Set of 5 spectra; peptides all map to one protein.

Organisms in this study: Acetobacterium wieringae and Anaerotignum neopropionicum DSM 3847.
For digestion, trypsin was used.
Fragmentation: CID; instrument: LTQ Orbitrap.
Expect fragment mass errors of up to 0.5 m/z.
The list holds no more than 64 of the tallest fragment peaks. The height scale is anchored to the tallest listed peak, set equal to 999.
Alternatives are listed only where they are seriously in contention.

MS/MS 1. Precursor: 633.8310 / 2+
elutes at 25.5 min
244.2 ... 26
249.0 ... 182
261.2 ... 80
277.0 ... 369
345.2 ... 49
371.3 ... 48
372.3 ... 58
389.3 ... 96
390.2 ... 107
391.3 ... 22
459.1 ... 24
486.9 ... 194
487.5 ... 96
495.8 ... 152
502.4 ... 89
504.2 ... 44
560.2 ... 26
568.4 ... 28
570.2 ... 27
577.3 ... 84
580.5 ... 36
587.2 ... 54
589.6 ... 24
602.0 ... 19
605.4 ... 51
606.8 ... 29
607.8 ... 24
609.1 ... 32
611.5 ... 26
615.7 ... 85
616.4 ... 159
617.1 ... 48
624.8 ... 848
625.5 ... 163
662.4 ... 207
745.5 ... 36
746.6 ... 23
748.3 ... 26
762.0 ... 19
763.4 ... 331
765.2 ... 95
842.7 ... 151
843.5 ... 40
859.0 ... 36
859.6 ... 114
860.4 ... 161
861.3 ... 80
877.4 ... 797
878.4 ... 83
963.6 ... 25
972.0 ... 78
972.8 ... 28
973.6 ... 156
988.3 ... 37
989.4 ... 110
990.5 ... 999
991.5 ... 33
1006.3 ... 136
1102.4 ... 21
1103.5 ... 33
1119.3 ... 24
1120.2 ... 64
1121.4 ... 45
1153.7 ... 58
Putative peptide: IYINTC(cam)LQNK - 99%
Marked peaks: 261.2 [y2] | 389.3 [y3] | 502.4 [y4] | 662.4 [y5] | 763.4 [y6] | 877.4 [y7] | 990.5 [y8] | 495.8 [y8²⁺] | 1153.7 [y9] | 277.0 [b2] | 390.2 [b3] | 504.2 [b4] | 605.4 [b5] | 765.2 [b6] | 1006.3 [b8] | 244.2 [y2-NH3] | 371.3 [y3-H2O] | 745.5 [y6-H2O] | 973.6 [y8-NH3] | 486.9 [y8-H2O²⁺] | 587.2 [b5-H2O] | 748.3 [b6-NH3] | 989.4 [b8-NH3] | 1102.4 [b9-H2O] | 1103.5 [b9-NH3] | 249.0 [a2] | 577.3 [y9²⁺ or a5] | 860.4 [b7-H2O or y7-NH3] | 624.8 [prec-H2O²⁺] | 391.3 [b3+i] | 991.5 [y8+i]

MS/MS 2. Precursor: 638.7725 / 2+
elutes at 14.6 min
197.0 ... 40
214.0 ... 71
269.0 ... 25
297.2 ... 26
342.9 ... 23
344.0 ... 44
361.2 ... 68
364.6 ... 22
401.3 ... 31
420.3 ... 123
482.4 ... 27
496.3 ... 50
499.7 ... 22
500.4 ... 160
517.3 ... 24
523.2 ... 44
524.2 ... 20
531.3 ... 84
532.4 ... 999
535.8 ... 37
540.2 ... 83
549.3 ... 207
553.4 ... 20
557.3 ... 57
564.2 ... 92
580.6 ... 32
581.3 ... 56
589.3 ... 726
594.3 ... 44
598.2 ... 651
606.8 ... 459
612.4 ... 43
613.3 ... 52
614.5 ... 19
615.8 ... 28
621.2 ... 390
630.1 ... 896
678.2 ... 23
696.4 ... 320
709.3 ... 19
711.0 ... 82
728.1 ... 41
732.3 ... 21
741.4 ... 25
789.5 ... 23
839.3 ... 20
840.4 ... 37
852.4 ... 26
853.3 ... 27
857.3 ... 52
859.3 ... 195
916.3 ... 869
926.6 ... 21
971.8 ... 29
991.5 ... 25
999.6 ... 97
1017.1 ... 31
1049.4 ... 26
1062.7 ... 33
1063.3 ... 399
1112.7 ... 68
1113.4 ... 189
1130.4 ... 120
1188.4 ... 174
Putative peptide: VNM(ox)GYM(ox)EC(cam)LK - 99%
Marked peaks: 420.3 [y3] | 549.3 [y4] | 696.4 [y5] | 859.3 [y6] | 916.3 [y7] | 1063.3 [y8] | 532.4 [y8²⁺] | 589.3 [y9²⁺] | 214.0 [b2] | 361.2 [b3] | 581.3 [b5] | 728.1 [b6] | 857.3 [b7] | 1130.4 [b9] | 531.3 [y4-H2O] | 678.2 [y5-H2O] | 197.0 [b2-NH3] | 344.0 [b3-NH3] | 564.2 [b5-NH3] | 839.3 [b7-H2O] | 840.4 [b7-NH3] | 1113.4 [b9-NH3] | 630.1 [prec-H2O²⁺]

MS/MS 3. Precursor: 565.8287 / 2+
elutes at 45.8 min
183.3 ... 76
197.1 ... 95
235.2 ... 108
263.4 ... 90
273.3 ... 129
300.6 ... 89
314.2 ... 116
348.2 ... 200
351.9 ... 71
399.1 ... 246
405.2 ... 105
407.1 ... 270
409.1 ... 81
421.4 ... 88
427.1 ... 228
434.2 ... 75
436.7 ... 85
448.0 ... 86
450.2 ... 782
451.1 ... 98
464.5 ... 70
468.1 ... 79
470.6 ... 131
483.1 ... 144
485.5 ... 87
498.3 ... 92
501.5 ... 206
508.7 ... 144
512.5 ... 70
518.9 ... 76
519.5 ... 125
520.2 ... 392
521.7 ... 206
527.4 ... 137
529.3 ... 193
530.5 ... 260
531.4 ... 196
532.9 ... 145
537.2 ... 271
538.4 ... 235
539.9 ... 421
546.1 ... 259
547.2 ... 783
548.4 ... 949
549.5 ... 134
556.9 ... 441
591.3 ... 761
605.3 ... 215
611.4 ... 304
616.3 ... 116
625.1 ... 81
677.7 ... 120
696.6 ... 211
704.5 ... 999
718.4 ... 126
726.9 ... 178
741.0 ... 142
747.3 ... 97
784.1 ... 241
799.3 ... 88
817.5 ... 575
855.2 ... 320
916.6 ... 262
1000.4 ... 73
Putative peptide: VDVLLAIMEK - 99%
Marked peaks: 407.1 [y3] | 520.2 [y4] | 591.3 [y5] | 704.5 [y6] | 817.5 [y7] | 916.6 [y8] | 314.2 [b3] | 427.1 [b4] | 611.4 [b6] | 197.1 [b2-H2O] | 512.5 [a5] | 409.1 [b4-H2O or y7²⁺] | 556.9 [prec-H2O²⁺]

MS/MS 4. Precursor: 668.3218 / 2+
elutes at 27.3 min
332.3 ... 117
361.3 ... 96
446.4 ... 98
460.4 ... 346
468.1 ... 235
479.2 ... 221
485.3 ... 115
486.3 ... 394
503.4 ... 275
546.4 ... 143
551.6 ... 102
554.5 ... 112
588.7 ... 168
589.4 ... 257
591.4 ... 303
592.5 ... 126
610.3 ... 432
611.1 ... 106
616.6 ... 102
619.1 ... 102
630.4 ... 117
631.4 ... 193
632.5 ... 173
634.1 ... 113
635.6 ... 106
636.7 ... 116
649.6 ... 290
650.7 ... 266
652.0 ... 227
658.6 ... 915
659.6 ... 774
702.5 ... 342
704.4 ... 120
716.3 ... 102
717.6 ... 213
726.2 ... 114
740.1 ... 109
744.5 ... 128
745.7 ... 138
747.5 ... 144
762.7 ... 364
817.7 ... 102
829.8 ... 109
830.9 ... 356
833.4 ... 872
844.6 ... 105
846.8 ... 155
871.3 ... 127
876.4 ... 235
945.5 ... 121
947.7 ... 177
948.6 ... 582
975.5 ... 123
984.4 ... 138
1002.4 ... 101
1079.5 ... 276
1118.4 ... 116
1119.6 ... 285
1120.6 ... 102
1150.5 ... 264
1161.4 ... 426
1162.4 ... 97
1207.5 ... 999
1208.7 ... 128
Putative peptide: KGAMDMLEVADR - 99%
Marked peaks: 361.3 [y3] | 460.4 [y4] | 589.4 [y5] | 702.5 [y6] | 833.4 [y7] | 948.6 [y8] | 1079.5 [y9] | 1150.5 [y10] | 1207.5 [y11] | 503.4 [b5] | 634.1 [b6] | 747.5 [b7] | 876.4 [b8] | 975.5 [b9] | 1161.4 [b11] | 485.3 [b5-H2O] | 486.3 [b5-NH3] | 1162.4 [b11+i] | 1208.7 [y11+i]

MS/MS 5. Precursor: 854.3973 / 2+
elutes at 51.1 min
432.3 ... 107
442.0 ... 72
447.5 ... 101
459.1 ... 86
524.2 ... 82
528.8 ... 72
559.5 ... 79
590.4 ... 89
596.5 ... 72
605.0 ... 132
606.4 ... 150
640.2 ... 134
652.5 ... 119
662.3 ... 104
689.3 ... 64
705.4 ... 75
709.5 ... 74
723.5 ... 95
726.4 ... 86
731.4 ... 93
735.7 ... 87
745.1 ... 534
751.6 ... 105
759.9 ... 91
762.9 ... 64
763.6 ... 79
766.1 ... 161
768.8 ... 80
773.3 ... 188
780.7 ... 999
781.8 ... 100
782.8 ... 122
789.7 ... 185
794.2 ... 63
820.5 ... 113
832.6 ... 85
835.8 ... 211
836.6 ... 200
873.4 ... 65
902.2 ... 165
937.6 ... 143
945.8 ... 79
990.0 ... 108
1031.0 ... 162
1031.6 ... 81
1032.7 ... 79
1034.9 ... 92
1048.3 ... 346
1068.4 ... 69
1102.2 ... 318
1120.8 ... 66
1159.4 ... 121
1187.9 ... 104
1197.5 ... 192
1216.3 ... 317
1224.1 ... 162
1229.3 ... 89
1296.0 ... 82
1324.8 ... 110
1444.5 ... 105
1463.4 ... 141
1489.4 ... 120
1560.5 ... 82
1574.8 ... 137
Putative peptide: VQALVEMMEANMAAAE - 99%
Marked peaks: 1068.4 [y10] | 1197.5 [y11] | 640.2 [b6] | 902.2 [b8] | 1102.2 [b10] | 1216.3 [b11] | 1489.4 [b14] | 1560.5 [b15] | 1463.4 [y14-NH3]

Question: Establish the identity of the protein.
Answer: R-phenyllactate dehydratase subunit alpha (fldB, A0A136WE19, Anaerotignum neopropionicum).

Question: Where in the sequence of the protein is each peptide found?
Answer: KGAMDMLEVADR (67-78), VNMGYMECLK (91-100), IYINTCLQNK (330-339), VDVLLAIMEK (340-349), VQALVEMMEANMAAAE (407-422).

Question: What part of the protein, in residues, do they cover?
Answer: The protein has 422 residues and they cover 58 of them (14%).